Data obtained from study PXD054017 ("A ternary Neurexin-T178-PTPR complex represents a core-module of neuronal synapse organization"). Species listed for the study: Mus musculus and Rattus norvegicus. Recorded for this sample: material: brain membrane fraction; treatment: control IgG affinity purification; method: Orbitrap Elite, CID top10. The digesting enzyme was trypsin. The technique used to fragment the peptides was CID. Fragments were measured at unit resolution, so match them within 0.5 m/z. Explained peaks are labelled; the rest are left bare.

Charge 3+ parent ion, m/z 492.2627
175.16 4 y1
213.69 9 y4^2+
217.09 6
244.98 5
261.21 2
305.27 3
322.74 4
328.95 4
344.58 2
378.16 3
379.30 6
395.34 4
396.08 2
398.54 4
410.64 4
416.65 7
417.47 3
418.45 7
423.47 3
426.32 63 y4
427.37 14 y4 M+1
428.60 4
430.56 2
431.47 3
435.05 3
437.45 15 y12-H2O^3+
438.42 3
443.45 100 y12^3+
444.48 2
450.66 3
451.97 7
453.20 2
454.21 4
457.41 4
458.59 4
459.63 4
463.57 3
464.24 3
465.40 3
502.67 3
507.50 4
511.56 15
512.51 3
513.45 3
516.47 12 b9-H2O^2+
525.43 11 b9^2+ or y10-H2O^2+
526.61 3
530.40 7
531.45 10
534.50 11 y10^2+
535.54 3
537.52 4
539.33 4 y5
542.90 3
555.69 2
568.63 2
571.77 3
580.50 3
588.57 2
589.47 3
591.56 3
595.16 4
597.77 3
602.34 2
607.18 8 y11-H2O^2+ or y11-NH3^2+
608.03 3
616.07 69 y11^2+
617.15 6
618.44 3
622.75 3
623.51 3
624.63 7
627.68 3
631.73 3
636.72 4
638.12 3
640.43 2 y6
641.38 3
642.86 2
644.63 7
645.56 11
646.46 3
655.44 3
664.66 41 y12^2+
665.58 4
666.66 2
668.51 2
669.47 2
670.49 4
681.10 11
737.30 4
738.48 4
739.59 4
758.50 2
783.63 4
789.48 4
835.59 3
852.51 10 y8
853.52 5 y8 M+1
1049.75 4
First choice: FPYSKPDTLPGPR (prob. 99%)
Mods: none | Calculated mass: 1473.7616 Da | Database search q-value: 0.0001 | Stretches of unproven order: S4-K5, P6-D7, P10-P12